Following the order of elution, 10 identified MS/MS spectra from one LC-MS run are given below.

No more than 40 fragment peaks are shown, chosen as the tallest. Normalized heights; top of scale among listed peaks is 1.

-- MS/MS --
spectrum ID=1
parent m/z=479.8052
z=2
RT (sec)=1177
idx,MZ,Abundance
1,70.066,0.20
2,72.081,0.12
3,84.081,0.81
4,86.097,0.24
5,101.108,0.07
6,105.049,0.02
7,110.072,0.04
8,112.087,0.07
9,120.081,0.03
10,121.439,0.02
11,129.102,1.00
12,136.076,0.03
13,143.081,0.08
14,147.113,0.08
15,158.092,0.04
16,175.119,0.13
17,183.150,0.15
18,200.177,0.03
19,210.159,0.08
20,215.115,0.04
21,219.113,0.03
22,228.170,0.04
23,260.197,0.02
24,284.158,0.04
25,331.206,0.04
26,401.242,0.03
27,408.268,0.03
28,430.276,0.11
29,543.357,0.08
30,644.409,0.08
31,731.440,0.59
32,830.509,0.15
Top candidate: KVSTLVVGR
Est. probability: 99%
Alternatives: -
Modified residues: none
Theoretical neutral mass: 957.5971 Da
Fragment ions: Imm-K-NH3 84.081; y7 731.440; Imm-L/I 86.097; y8 830.509; y1 175.119; Imm-V 72.081; y4 430.276; y5 543.357; y6 644.409; b2-H2O 210.159; Imm-R-NH3 112.087; a1 101.108; b2 228.170; y2-NH3 215.115; y3 331.206; y1-NH3 158.092; internal VSTL 401.242; a2 200.177

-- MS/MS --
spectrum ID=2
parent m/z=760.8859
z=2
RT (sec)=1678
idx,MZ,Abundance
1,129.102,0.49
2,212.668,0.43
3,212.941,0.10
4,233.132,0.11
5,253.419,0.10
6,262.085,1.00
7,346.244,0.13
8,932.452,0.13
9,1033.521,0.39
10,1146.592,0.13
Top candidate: GGM[Oxidation]ILTNDEDIAKK
Est. probability: 90%
Alternatives: -
Modified residues: oxidation on M3
Theoretical neutral mass: 1519.7552 Da
Protein: Serine hydroxymethyltransferase (glyA, A0A1I7NFB8)
Fragment ions: b3 262.085; y1-H2O 129.102; y9 1033.521; y3 346.244; y10 1146.592; y8 932.452

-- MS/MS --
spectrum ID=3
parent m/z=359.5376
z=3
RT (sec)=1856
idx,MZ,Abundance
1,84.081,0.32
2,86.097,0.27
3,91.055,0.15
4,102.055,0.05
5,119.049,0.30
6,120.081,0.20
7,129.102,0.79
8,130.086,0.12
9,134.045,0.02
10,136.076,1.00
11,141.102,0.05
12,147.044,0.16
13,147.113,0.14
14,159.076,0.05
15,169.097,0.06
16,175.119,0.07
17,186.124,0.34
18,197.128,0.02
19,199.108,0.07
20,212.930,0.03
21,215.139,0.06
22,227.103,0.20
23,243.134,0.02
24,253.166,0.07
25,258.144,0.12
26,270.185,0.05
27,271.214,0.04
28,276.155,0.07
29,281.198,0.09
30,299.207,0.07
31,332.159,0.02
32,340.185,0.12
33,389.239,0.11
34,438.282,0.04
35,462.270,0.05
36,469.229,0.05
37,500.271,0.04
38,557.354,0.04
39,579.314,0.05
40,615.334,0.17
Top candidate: YGKIPELEK
Est. probability: 99%
Alternatives: -
Modified residues: none
Theoretical neutral mass: 1075.5914 Da
Protein: Chaperone protein ClpB (clpB, N0BHX2)
Fragment ions: Imm-Y 136.076; y1-H2O 129.102; Imm-K-NH3 84.081; Imm-L/I 86.097; y5 615.334; y1 147.113; y2-H2O 258.144; internal IPE 340.185; y1-NH3 130.086; y3 389.239; internal GKI 299.207; y2 276.155; Imm-E 102.055; internal PELE 469.229; b4 462.270; y4-H2O 500.271; b3-NH3 332.159

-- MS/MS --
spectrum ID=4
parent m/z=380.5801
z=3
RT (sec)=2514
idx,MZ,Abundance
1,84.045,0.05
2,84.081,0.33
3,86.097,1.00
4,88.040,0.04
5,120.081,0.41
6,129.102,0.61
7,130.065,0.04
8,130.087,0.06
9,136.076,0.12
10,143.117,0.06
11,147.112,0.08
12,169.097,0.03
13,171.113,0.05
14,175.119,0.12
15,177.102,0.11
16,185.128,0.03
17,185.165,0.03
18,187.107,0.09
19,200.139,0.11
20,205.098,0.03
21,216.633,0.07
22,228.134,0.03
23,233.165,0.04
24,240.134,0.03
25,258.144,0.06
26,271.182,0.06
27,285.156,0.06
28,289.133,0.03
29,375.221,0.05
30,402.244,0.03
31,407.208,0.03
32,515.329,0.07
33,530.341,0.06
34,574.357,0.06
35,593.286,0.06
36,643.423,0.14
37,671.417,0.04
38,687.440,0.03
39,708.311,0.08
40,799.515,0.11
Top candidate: IGGLGVLQVRK
Est. probability: 99%
Alternatives: -
Modified residues: none
Theoretical neutral mass: 1138.7186 Da
Fragment ions: Imm-L/I 86.097; y1-H2O 129.102; Imm-K-NH3 84.081; y5 643.423; a3 200.139; y7 799.515; y1 147.112; internal GGLG 285.156; y4 530.341; a2 143.117; y1-NH3 130.087; Imm-Q-NH3 84.045; b2 171.113; b3 228.134

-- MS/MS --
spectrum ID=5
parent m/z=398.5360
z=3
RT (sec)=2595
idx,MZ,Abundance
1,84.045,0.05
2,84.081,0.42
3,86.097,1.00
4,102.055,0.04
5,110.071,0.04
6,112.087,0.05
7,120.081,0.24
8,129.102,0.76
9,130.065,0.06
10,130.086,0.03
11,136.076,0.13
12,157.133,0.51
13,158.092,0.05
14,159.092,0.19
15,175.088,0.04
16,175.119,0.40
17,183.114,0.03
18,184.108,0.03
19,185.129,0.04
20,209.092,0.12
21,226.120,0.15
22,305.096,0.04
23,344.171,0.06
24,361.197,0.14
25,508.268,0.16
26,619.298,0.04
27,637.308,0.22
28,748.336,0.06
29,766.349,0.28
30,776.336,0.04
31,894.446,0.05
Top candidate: ALDKEEFWR
Est. probability: 99%
Alternatives: -
Modified residues: none
Theoretical neutral mass: 1192.5877 Da
Fragment ions: Imm-L/I 86.097; a2 157.133; Imm-K-NH3 84.081; y1 175.119; y5 766.349; Imm-F 120.081; y4 637.308; Imm-W 159.092; y3 508.268; y2 361.197; y2-NH3 344.171; y5-H2O 748.336; y1-NH3 158.092; Imm-R-NH3 112.087; y6 894.446; Imm-E-H2O 84.045; Imm-E 102.055; y4-H2O 619.298; b2 185.129

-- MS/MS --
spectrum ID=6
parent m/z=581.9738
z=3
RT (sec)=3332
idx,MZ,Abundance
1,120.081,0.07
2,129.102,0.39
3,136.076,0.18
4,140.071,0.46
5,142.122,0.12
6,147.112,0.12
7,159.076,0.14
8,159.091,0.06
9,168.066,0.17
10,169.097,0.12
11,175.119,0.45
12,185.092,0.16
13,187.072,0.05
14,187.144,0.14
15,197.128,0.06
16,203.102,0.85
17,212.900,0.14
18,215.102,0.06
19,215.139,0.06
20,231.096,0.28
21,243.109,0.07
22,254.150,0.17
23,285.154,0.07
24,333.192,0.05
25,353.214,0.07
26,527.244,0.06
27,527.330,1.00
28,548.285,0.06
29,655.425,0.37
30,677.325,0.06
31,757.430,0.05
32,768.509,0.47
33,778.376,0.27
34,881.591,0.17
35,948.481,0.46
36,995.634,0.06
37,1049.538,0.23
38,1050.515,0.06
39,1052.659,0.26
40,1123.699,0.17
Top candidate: TEGSMDAGNLLKPALAR
Est. probability: 99%
Alternatives: -
Modified residues: none
Theoretical neutral mass: 1742.8985 Da
Fragment ions: y5 527.330; a2 203.102; y7 768.509; y1 175.119; y6 655.425; b2 231.096; y10 1052.659; y8 881.591; y11 1123.699; internal EG-CO 159.076; internal PA 169.097; internal GNL 285.154; internal AGN 243.109; y9 995.634; internal EG 187.072
Probable second peptide in the scan: ITGITEEIMR (2+, m/z 581.81): b2 215.139; y4 548.285; y5 677.325; y6 778.376; y8 948.481

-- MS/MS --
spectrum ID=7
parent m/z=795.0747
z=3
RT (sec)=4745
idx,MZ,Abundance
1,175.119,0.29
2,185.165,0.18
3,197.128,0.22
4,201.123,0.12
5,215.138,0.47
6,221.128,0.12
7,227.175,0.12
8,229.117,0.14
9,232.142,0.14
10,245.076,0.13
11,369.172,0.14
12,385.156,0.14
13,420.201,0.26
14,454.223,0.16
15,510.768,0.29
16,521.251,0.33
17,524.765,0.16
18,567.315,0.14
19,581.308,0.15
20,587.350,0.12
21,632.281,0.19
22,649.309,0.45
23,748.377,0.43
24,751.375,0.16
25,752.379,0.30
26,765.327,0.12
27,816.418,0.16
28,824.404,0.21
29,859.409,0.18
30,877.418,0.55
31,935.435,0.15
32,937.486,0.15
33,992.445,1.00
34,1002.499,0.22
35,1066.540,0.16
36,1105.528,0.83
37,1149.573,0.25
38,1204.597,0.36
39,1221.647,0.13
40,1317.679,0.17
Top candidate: ELC[Carbamidomethyl]DKHGLLLVLDEVQTGMGR
Est. probability: 99%
Alternatives: -
Modified residues: carbamidomethylation on C3
Theoretical neutral mass: 2382.2036 Da
Protein: Acetylornithine aminotransferase (argD, A0A1I7MTH4)
Fragment ions: y9 992.445; y10 1105.528; y8 877.418; a2 215.138; y6 649.309; y7 748.377; y11 1204.597; y5 521.251; y1 175.119; y4 420.201; b18-NH3^2 1002.499; y6-NH3 632.281; y8-H2O 859.409; y12 1317.679; b9-H2O^2 524.765; b9 1066.540; b8-H2O 935.435; b10-H2O^2 581.308; b3-H2O 385.156; internal LD 229.117; y2 232.142; internal DE 245.076; b6-H2O 765.327; internal LL 227.175; internal LD-CO 201.123

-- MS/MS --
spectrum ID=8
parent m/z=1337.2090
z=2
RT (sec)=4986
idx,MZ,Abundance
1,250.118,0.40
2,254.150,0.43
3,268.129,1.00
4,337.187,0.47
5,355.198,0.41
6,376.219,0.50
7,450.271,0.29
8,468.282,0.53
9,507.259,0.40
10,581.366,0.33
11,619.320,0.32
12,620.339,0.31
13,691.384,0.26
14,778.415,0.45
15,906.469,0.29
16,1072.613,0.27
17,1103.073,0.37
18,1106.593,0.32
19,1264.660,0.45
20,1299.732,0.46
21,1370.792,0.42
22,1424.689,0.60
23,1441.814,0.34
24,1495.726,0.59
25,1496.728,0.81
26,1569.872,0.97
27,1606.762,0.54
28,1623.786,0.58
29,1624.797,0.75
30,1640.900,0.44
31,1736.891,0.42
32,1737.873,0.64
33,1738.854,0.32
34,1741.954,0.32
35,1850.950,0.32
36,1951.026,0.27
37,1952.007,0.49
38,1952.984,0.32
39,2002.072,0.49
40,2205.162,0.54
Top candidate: LAPSTPGVTLIQAC[Carbamidomethyl]GTSLQSALMSAAK
Est. probability: 90%
Alternatives: -
Modified residues: carbamidomethylation on C14
Theoretical neutral mass: 2672.3877 Da
Protein: Acetyl-CoA C-acetyltransferase (SAMN04488557_4120, A0A1I7NWQ4)
Fragment ions: y15 iso1 1496.728; y16 iso1 1624.797; y14 1424.689; y15 1495.726; y16 1623.786; y16-NH3 1606.762; internal PGVTL 468.282; y4 376.219; y13 1264.660; y8 778.415; internal PGV 254.150; y17 1736.891; internal TPGV 355.198; y5 507.259; internal PGVTLI 581.366; y11 1106.593; y6 620.339; y9 906.469; y19 1951.026; y7 691.384

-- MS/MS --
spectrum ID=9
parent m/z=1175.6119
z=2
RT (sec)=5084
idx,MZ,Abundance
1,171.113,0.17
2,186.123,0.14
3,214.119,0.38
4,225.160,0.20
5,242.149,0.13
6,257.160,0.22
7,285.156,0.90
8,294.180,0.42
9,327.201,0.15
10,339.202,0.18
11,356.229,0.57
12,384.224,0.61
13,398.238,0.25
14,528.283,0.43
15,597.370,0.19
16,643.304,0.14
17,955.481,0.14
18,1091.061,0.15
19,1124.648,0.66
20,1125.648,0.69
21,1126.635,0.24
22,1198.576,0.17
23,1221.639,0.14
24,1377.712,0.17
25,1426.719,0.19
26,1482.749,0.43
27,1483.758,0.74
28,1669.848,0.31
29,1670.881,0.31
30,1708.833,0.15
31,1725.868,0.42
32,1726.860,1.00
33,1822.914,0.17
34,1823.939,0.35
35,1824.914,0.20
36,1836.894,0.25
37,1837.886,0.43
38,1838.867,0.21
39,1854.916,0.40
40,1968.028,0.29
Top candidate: AIGGVVQGWGGEDVRLLDAYFK
Est. probability: 90%
Alternatives: -
Modified residues: none
Theoretical neutral mass: 2349.2117 Da
Protein: Outer membrane protein assembly factor BamA (bamA, A0A1I7NFZ1)
Fragment ions: internal VQG 285.156; y13 iso1 1483.758; y9 iso1 1125.648; y9 1124.648; internal GVVQ 384.224; y4 528.283; y13 1482.749; y16-NH3 iso1 1837.886; y2 294.180; y15 1725.868; internal GGV 214.119; b5 398.238; y16-NH3 1836.894; b18 1822.914; y15-NH3 1708.833; internal VVQ 327.201; y5 643.304; b3 242.149

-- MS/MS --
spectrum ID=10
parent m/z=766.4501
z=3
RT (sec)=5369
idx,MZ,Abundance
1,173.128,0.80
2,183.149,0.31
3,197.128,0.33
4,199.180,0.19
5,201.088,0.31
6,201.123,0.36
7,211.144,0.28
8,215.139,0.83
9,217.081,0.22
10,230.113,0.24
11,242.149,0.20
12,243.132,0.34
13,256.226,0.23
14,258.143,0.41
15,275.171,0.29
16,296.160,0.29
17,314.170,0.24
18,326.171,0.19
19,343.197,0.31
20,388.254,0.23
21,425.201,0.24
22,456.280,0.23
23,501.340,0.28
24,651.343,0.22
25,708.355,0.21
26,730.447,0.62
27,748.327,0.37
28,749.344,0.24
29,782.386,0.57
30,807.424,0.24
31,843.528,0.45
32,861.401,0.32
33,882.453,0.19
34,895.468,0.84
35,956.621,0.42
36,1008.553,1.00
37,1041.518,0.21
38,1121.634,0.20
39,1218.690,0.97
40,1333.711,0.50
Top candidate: EIAELSGLSLATGVILTQLLQK
Est. probability: 90%
Alternatives: -
Modified residues: none
Theoretical neutral mass: 2296.3254 Da
Protein: Uncharacterized protein (SAMN04488557_1104, A0A1I7N2E6)
Fragment ions: a2 215.139; y6 730.447; y7 843.528; y8 956.621; y2-NH3 258.143; b2 243.132; internal LTQ 343.197; y2 275.171; b3-H2O 296.160; y4 501.340; b3 314.170; b4-H2O 425.201; internal ATG 230.113; internal ILTQ 456.280; y3 388.254; b9-H2O 882.453

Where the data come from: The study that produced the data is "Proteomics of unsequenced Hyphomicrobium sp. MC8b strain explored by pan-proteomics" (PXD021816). The sample is from Hyphomicrobium sp. MC8b. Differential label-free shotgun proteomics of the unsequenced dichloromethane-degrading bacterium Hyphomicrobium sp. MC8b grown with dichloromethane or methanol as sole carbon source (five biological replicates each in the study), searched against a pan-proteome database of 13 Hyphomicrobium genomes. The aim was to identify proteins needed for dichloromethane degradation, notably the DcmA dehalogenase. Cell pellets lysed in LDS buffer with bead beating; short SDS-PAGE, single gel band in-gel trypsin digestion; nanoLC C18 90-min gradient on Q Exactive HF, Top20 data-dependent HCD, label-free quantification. Digestion enzyme: trypsin. Mass spectrometer: Q Exactive HF.